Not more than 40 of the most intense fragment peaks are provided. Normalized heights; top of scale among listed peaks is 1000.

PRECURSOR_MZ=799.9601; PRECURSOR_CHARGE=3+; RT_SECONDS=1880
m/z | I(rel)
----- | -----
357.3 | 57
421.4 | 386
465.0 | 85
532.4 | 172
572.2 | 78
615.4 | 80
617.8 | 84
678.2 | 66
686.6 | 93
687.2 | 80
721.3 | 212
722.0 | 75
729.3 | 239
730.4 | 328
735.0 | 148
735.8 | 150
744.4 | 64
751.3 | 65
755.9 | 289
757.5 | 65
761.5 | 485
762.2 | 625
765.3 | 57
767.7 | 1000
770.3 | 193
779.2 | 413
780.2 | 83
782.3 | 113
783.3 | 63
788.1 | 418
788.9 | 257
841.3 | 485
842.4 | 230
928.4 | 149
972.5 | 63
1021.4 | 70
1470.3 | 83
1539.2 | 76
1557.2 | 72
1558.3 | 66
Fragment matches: 767.7 [p-H3PO4+++], 841.3 [y(9)], 779.2 [b(13)++], 421.4 [y(9)++], 730.4 [b(13)-H3PO4++], 842.4 [y(9) isotope], 770.3 [b(13)-H2O++], 735.8 [b(12)++], 928.4 [y(10) or b(17)++], 735.0 [y(15)-H2O++], 686.6 [b(12)-H3PO4++], 465.0 [y(10)++], 617.8 [b(5)-H2O], 1470.3 [b(12)], 687.2 [y(7)], 1539.2 [b(13)-H2O], 1557.2 [b(13)], 1558.3 [b(13) isotope], 972.5 [b(19)-H3PO4++], 765.3 [b(6)], 357.3 [y(3)]
Rank 1: S(ph)GS(ph)EDEM(ox)KDADESPGSGDAPLK
Probability correct: 85%
Next best: something else, 15%
Modified residues: phosphorylation on S1, phosphorylation on S3 and oxidation on M7; Chemical formula: C88H142N24O48P2S; Monoisotopic mass: 2396.8604 Da; Error: -0.8 ppm; Bond coverage: 5 of 21

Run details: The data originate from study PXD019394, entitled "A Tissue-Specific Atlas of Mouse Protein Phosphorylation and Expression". The sample under study is from Mus musculus. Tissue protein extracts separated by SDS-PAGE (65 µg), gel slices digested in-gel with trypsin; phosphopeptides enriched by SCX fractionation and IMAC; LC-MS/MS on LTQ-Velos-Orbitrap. Conditions of this sample: run type: fraction series; material: testis; extract: phosphopeptides, SCX-IMAC enrichment; fraction: 3. Protease: trypsin. Fragmentation was done with CID. Expect fragment mass errors of up to 0.5 m/z.